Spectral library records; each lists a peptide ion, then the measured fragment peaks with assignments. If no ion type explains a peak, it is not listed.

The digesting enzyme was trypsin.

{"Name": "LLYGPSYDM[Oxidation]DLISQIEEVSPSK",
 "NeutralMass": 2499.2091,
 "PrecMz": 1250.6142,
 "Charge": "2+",
 "peaks": [[129.101, 0.12, "y1-H2O"], [136.076, 0.28, "immonium Y"], [147.113, 0.09, "y1"], [185.094, 0.10, "internal PS"], [199.178, 0.29, "a2"], [227.175, 0.24, "b2"], [234.145, 0.11, "y2"], [331.198, 0.74, "y3"], [418.230, 0.93, "y4"], [463.183, 0.12, "internal PSYD"], [517.300, 0.21, "y5"], [646.342, 0.24, "y6"], [725.243, 0.10, "internal PSYDM[Oxidation]D"], [775.385, 0.43, "y7"], [888.469, 0.25, "y8"], [1016.526, 0.17, "y9"], [1103.559, 1.00, "y10"], [1171.501, 0.11, "b10"], [1216.644, 0.38, "y11"], [1329.728, 0.17, "y12"], [1444.758, 0.14, "y13"], [1642.819, 0.08, "y15-CH4SO"], [1706.816, 0.10, "y15"], [1989.964, 0.14, "y18-CH4SO"], [2046.995, 0.12, "y19-CH4SO"], [2053.967, 0.63, "y18"], [2092.980, 0.08, "y19-H2O"], [2110.987, 0.41, "y19"], [2274.051, 0.30, "y20"]]}
Conf.: 0.99

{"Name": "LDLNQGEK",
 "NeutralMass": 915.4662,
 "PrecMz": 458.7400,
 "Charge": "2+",
 "peaks": [[147.111, 0.33, "y1"], [201.123, 0.34, "a2"], [229.119, 0.28, "b2"], [258.146, 0.07, "y2-H2O"], [333.180, 0.19, "y3"], [444.210, 0.10, "y4-NH3"], [461.236, 0.14, "y4"], [558.250, 0.11, "y5-NH3"], [575.279, 0.34, "y5"], [671.333, 0.07, "y6-NH3"], [688.364, 0.73, "y6"], [786.368, 0.14, "y7-NH3"], [803.389, 1.00, "y7"]]}
Conf.: 0.99

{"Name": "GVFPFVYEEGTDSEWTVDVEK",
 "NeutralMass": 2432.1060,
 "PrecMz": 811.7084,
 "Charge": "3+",
 "peaks": [[102.055, 0.12, "immonium E"], [120.081, 1.00, "immonium F"], [129.101, 0.34, "a2"], [130.069, 0.24, "y2-NH3++"], [136.075, 0.16, "immonium Y"], [147.113, 0.12, "y1"], [157.097, 0.09, "b2"], [159.090, 0.48, "immonium W"], [245.129, 0.28, "internal FP"], [276.156, 0.12, "y2"], [293.116, 0.08, "internal YE"], [375.224, 0.11, "y3"], [490.248, 0.30, "y4"], [589.320, 0.23, "y5"], [636.304, 0.08, "internal PFVYE"], [690.368, 0.52, "y6"], [876.449, 0.61, "y7"], [1005.490, 0.15, "y8"], [1092.525, 0.18, "y9"], [1207.549, 0.14, "y10"], [1365.621, 0.11, "y12"]]}
Conf.: 0.99

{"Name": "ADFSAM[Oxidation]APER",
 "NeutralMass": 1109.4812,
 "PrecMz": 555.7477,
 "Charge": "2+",
 "peaks": [[120.080, 1.00, "immonium F"], [159.077, 0.12, "a2"], [175.119, 0.12, "y1"], [187.074, 0.18, "b2"], [207.113, 0.07, "internal FS-CO"], [217.099, 0.05, "internal FS-H2O"], [219.078, 0.03, "internal AM[Oxidation]"], [235.108, 0.17, "internal FS"], [263.102, 0.02, "internal DF"], [334.141, 0.04, "b3"], [384.184, 0.07, "y3-NH3"], [401.215, 0.24, "y3"], [472.253, 0.29, "y4"], [619.287, 0.31, "y5"], [626.326, 0.26, "y6-CH4SO"], [690.324, 0.44, "y6"], [713.357, 0.44, "y7-CH4SO"], [759.350, 0.05, "y7-H2O"], [777.356, 0.63, "y7"], [860.426, 0.22, "y8-CH4SO"], [924.427, 0.17, "y8"], [975.452, 0.03, "y9-CH4SO"]]}
Conf.: 0.99

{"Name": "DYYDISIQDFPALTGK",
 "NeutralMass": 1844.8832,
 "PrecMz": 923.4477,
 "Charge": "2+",
 "peaks": [[136.075, 0.69, "immonium Y"], [147.113, 0.19, "y1"], [187.108, 0.12, "y2-NH3"], [204.134, 0.21, "y2"], [251.103, 0.96, "a2"], [279.098, 0.90, "b2"], [305.181, 0.39, "y3"], [418.266, 0.17, "y4"], [442.160, 0.28, "b3"], [557.193, 0.63, "b4"], [586.358, 1.00, "y6"], [733.427, 0.44, "y7"], [739.299, 0.10, "b6-H2O"], [848.451, 0.31, "y8"], [959.483, 0.29, "y9-NH3"], [976.509, 0.41, "y9"], [1089.596, 0.32, "y10"], [1158.613, 0.14, "y11-H2O"], [1176.628, 1.00, "y11"], [1289.698, 0.13, "y12"], [1404.731, 0.15, "y13"]]}
Conf.: 0.99